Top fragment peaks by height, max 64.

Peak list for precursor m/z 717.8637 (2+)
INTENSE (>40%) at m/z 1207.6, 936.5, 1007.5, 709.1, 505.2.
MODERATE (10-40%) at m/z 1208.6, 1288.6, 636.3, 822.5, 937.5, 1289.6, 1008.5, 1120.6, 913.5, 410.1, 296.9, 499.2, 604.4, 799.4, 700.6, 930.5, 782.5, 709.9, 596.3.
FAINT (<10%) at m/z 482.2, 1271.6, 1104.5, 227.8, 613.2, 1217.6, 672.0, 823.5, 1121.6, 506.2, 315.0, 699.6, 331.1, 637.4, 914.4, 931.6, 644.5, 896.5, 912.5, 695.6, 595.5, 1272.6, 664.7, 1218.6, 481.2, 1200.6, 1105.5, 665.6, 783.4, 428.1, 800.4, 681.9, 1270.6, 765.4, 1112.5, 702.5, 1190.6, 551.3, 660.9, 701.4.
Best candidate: [+57.0215]-GISLANWMC[+71.0371]LAK (55%); alternatively anything else (45%)
Fragment annotation:
331.1 → y3
481.2 → b5-H2O
499.2 → b5
505.2 → y4
506.2 → y4+i
596.3 → b6-NH3
604.4 → y10^2
613.2 → b6
636.3 → y5
637.4 → y5+i
660.9 → y11^2
709.1 → precursor-H2O^2
782.5 → b7-NH3
783.4 → b7-NH3+i
799.4 → b7
800.4 → b7+i
822.5 → y6
823.5 → y6+i
912.5 → b8-H2O
913.5 → b8-NH3
914.4 → b8-NH3+i
930.5 → b8
931.6 → b8+i
936.5 → y7
937.5 → y7+i
1007.5 → y8
1008.5 → y8+i
1104.5 → b9
1105.5 → b9+i
1120.6 → y9
1121.6 → y9+i
1190.6 → y10-NH3
1200.6 → b10-NH3
1207.6 → y10
1208.6 → y10+i
1217.6 → b10
1218.6 → b10+i
1270.6 → b11-H2O
1271.6 → b11-NH3
1272.6 → b11-NH3+i
1288.6 → b11
1289.6 → b11+i

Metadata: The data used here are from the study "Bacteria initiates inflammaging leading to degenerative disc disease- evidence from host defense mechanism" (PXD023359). The sample analysed here came from Homo sapiens. Conditions of this sample: clinical group: normal disc. The digestion used trypsin. Instrument: LTQ Orbitrap Velos (fragmentation by CID). MS2 resolution: low (0.5 m/z tolerance).